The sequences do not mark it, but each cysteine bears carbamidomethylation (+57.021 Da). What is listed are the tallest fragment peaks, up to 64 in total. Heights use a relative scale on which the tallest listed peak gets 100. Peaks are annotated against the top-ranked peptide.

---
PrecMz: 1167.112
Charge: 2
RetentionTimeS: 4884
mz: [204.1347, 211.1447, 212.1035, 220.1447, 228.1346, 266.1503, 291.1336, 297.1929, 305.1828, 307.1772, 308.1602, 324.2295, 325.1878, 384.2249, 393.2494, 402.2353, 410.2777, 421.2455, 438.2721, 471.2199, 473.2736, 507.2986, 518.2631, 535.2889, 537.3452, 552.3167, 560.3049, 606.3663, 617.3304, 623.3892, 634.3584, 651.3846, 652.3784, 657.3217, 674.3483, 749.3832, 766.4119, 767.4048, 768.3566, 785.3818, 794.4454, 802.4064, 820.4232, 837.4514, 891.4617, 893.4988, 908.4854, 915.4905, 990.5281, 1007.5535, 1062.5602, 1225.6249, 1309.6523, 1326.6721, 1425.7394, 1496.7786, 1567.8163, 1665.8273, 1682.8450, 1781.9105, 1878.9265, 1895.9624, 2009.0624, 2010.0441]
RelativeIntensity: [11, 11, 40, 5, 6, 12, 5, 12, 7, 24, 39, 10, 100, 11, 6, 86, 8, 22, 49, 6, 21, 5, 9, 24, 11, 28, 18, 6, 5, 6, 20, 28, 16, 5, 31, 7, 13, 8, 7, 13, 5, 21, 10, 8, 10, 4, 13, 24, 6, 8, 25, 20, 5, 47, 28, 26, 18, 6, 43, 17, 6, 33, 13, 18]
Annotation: 204.13 = y2+ | 305.18 = y3+ | 402.24 = y4+ | 473.27 = y5+ | 560.30 = y6+ | 674.35 = y7+ | 802.41 = y8+ | 915.49 = y9+ | 1062.56 = y10+ | 1225.62 = y11+ | 1326.67 = y12+ | 1425.74 = y13+ | 1496.78 = y14+ | 1567.82 = y15+ | 1682.85 = y16+ | 1781.91 = y17+ | 891.46 = y17++ | 1895.96 = y18+ | 212.10 = b2+ | 325.19 = b3+ | 438.27 = b4+ | 552.32 = b5+ | 651.38 = b6+ | 766.41 = b7+ | 837.45 = b8+ | 908.49 = b9+ | 1007.55 = b10+ | 384.22 = y4-H2O+ | 657.32 = y7-NH3+ | 785.38 = y8-NH3+ | 1309.65 = y12-NH3+ | 1665.83 = y16-NH3+ | 1878.93 = y18-NH3+ | 307.18 = b3-H2O+ | 308.16 = b3-NH3+ | 421.25 = b4-NH3+ | 535.29 = b5-NH3+ | 634.36 = b6-NH3+ | 749.38 = b7-NH3+ | 820.42 = b8-NH3+ | 990.53 = b10-NH3+ | 297.19 = a3+ | 410.28 = a4+ | 623.39 = a6+ | 211.14 = int PL | 228.13 = int LN | 324.23 = int PLL
Best hit: NPLLNVDAAVTYFLQNSAPTGK (confident)
Modifications: none
Monoisotopic mass: 2332.2063 Da
Intensity explained: 88%
Backbone bonds with an ion: 19 of 21
Residues whose order the peaks leave open: N1-P2, G21-K22

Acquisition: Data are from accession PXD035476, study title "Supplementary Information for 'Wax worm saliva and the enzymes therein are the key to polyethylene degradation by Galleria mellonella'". The biological source of the sample is Galleria mellonella. Sample details: material: saliva; time: larva; medium: beeswax. enzyme=trypsin. These spectra were measured on Q Exactive HF.